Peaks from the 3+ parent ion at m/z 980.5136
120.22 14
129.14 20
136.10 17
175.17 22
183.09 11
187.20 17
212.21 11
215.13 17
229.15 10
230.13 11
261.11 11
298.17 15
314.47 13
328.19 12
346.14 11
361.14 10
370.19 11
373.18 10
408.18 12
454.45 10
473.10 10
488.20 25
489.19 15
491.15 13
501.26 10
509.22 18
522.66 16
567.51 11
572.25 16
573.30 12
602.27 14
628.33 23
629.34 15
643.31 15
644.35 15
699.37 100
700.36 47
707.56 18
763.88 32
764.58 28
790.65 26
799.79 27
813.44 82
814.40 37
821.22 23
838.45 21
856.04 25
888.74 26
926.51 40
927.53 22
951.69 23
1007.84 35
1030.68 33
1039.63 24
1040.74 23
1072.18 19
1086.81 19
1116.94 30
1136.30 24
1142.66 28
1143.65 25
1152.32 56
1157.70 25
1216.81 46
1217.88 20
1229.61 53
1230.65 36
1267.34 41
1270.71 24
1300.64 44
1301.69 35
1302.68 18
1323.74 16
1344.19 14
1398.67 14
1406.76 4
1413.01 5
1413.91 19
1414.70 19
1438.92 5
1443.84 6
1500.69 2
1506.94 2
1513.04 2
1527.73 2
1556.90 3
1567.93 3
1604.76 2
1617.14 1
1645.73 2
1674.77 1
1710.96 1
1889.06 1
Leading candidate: IPLRSPYSWGLQQLASCLLNPNPSER
Assignment confidence: firm
Lower-ranked matches: none in contention
Modifications: none
Molecular formula: C131H207N37O38S
Calculated monoisotopic mass: 2938.5123 Da
Bond coverage: 16 of 25
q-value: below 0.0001
Precursor neutral mass: 2938.519 Da
Residues whose order the peaks leave open: P2-S5, P6-G10, P23-E25
Annotation: 136.10: immonium Y | 175.17: y1+ | 183.09: a2+ | 373.18: y3-H2O+ | 488.20: y4+ | 567.51: b5+ | 602.27: y5+ | 699.37: y6+ | 700.36: y6+ isotope | 707.56: y13++ | 763.88: b13++ | 813.44: y7+ | 814.40: y7+ isotope | 856.04: b15++ | 926.51: y8+ | 927.53: y8+ isotope | 1007.84: b18++ | 1039.63: y9+ | 1142.66: y10+ | 1143.65: y10+ isotope | 1157.70: b10+ | 1229.61: y11+ | 1270.71: b11+ | 1300.64: y12+ | 1301.69: y12+ isotope | 1398.67: b12+ | 1413.91: y25++ | 1710.96: b15+

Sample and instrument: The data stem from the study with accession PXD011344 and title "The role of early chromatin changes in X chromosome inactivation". The specimen is from Mus musculus. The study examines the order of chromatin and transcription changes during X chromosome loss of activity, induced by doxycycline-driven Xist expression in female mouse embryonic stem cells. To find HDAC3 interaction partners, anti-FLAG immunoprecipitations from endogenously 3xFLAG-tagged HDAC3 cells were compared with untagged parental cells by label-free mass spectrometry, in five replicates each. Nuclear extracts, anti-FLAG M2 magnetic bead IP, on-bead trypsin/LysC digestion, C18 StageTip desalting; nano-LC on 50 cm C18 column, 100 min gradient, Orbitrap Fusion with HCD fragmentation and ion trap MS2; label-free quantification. Sample details: strain: TX1072 female embryonic stem cell line or derived clone; material: embryonic stem cell nuclear extract; extract: anti-FLAG immunoprecipitation, on-bead digest. The sample was digested using trypsin. The peptide ions were fragmented by HCD; the mass spectrometer was Orbitrap Fusion. The fragment scans are low resolution (about ±0.5 m/z).